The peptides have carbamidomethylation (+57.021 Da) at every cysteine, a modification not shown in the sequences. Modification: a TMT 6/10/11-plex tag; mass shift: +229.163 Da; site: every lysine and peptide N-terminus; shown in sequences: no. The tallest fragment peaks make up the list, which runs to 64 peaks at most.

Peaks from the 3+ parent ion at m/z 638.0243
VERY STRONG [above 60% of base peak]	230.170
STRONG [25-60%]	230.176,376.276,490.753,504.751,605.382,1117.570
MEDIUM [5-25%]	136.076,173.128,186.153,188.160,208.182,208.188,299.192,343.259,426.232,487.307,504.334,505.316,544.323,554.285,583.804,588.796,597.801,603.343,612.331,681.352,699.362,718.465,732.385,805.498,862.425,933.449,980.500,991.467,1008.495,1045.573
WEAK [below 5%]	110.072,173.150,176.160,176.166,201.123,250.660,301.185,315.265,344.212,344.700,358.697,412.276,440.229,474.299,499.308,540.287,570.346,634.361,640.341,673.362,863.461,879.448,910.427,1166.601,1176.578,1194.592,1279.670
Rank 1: NRESYEVSLTQK
Confidence in the match: 99%
Mods: only the fixed ones
Error: +2.3 ppm
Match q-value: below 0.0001
Protein: OCIA domain-containing protein 1 (OCIAD1, Q9NX40)
Protein positions: 206-217
Taxon: Homo sapiens
Annotated peaks:
m/z 376.276: y1
m/z 504.334: y2
m/z 605.382: y3
m/z 718.465: y4
m/z 805.498: y5
m/z 344.212: b1
m/z 250.660: b2^2+
m/z 358.697: b4^2+
m/z 879.448: b5
m/z 440.229: b5^2+
m/z 1008.495: b6
m/z 504.751: b6^2+
m/z 554.285: b7^2+
m/z 1194.592: b8
m/z 597.801: b8^2+
m/z 487.307: y2-NH3
m/z 612.331: b3-NH3
m/z 699.362: b4-NH3
m/z 862.425: b5-NH3
m/z 991.467: b6-NH3
m/z 1176.578: b8-H2O
m/z 588.796: b8-H2O^2+
m/z 980.500: a6
m/z 1166.601: a8
m/z 173.128: int. SL-CO
m/z 201.123: int. SL
m/z 136.076: immonium Y
m/z 230.170: cleaved tag

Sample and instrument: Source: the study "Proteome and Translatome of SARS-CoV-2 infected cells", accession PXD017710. The sample was obtained from Homo sapiens. Enzyme: trypsin. Acquired on Q Exactive HF with HCD.